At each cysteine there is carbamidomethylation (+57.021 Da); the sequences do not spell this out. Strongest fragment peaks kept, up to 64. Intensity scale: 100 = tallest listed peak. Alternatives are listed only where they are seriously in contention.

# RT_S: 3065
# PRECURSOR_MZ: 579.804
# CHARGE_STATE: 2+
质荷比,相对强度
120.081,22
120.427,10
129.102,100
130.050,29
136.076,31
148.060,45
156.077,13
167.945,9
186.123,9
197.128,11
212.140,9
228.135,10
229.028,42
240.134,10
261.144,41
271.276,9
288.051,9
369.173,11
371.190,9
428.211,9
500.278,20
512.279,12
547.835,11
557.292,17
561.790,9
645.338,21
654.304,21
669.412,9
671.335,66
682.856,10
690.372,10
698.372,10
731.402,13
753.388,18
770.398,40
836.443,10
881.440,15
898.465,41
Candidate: KEEIGNVQLE
Conf.: 99%
Runners-up: none close
Mods: none
Bonds covered: 5 of 9
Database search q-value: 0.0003
Protein: Kinectin (KTN1, Q86UP2)
Protein's organism: Homo sapiens
Order taken from the database: K1-G5
Fragment matches: y1-H2O at 130.050; y1 at 148.060; int(VQ) at 228.135; b2-H2O at 240.134; y2 at 261.144; b3-H2O at 369.173; y3-H2O at 371.190; b5 at 557.292; b6-NH3 at 654.304; b6 at 671.335; b7 at 770.398; b8-NH3 at 881.440; b8 at 898.465

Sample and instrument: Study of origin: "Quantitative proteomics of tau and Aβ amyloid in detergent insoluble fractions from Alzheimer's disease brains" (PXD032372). The material is from Homo sapiens. Sample conditions: material: frontal cortex; clinical group: Alzheimer's disease. Protease used: Lys-N. Spectra were recorded on Orbitrap Eclipse using HCD fragmentation.